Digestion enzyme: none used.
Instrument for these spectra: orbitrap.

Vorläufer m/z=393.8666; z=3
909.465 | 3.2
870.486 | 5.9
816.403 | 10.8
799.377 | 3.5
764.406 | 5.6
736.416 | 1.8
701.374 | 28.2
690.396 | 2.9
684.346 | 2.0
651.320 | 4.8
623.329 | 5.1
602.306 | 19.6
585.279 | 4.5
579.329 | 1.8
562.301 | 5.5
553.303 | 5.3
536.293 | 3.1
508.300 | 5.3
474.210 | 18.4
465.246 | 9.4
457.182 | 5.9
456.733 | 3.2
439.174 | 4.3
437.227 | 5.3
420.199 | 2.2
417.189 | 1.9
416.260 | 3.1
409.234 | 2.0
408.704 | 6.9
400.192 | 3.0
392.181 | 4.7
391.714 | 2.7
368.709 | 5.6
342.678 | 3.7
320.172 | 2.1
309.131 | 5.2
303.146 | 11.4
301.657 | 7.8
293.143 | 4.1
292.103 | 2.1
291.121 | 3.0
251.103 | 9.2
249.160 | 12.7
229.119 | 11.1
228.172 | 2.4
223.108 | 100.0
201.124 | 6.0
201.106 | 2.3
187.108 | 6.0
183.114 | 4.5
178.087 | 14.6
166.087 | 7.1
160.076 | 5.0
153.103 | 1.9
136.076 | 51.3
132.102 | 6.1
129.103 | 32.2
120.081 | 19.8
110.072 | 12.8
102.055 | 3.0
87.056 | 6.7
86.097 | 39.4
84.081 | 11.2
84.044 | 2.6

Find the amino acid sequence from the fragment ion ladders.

A precursor at m/z 393.8666 with charge 3+ means a neutral mass of 1178.578 Da.

y series (read from the C-terminus; start 19.018, water plus a proton):
y1 166.087: +147.069 = F
y2 303.146: +137.059 = H
y3 417.189: +114.043 = N
y4 474.210: +57.021 = G
y5 602.306: +128.096 = K
y6 701.374: +99.068 = V
y7 816.403: +115.029 = D
From the last y ion to the whole peptide (MH+): 363.18 = an unread stretch

Partial sequence: <gap 363.18>DVKGNHF.

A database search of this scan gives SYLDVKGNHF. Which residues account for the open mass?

363.18 = SYL (calculated 363.179)
Peptide mass: 1178.572 Da (calculated).

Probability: 0.99
Peak annotations: 166.087 y1; 303.146 y2; 417.189 y3; 474.210 y4; 602.306 y5; 301.657 y5^2; 701.374 y6; 816.403 y7; 408.704 y7^2; 465.246 y8^2; 251.103 b2; 457.182 y4-NH3; 585.279 y5-NH3; 293.143 y5-NH3^2; 684.346 y6-NH3; 342.678 y6-NH3^2; 799.377 y7-NH3; 400.192 y7-NH3^2; 456.733 y8-NH3^2; 223.108 a2; 201.124 int(LD-CO); 228.172 int(VK); 229.119 int(LD); 309.131 int(GNH); 392.181 int(YLD); 437.227 int(KGNH); 84.081 imm. K-NH3; 86.097 imm. L/I; 87.056 imm. N; 110.072 imm. H; 120.081 imm. F; 136.076 imm. Y